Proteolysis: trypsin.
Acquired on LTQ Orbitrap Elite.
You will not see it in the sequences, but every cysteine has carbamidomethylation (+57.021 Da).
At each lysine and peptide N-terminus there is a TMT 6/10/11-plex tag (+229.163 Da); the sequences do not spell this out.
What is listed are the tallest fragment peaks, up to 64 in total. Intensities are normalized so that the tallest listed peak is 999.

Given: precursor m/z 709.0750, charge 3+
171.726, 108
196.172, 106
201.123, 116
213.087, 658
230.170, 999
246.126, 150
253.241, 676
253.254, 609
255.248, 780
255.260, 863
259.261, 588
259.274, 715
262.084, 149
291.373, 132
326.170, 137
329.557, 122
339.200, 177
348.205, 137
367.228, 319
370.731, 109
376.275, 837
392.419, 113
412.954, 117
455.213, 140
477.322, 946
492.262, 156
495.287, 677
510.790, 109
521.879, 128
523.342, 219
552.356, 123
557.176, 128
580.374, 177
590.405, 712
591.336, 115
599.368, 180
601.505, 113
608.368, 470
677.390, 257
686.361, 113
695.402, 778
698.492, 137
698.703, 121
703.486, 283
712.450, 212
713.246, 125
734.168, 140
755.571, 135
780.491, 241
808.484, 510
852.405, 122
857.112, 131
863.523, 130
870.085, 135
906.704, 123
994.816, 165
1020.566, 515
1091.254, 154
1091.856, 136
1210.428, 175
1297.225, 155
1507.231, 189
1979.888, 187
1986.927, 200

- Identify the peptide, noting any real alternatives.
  {"HQISLPDIECLLTK": "almost certain, 99%"}

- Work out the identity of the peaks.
  cleaved tag = 230.170, int. LPD = 326.170, b4-H2O++ = 339.200, b4++ = 348.205, b1 = 367.228, y1 = 376.275, int. PDIE = 455.213, y2 = 477.322, b2 = 495.287, b7++ = 510.790, a3 = 580.374, y3 = 590.405, b3 = 608.368, b4-H2O = 677.390, b4 = 695.402, y4 = 703.486, a5 = 780.491, b5 = 808.484, y5 = 863.523, b7 = 1020.566

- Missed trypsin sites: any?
  There are none.